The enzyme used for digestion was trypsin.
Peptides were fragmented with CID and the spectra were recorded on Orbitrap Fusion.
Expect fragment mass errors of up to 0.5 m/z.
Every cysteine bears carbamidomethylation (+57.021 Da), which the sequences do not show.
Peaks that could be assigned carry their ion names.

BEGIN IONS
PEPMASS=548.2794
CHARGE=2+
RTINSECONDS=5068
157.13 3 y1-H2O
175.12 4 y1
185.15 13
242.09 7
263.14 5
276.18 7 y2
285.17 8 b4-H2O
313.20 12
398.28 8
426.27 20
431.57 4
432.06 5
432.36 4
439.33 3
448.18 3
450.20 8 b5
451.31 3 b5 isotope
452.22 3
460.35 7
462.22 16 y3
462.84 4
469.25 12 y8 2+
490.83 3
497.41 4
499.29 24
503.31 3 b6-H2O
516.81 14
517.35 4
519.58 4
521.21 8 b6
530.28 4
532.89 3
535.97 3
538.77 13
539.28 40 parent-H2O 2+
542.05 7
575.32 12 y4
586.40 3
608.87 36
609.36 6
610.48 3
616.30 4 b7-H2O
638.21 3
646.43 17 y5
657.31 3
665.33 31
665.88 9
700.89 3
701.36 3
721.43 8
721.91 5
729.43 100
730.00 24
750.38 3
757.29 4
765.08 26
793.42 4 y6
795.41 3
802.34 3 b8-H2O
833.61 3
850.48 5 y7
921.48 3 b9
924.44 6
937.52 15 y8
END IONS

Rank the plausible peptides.
SASGFALWTR, 99%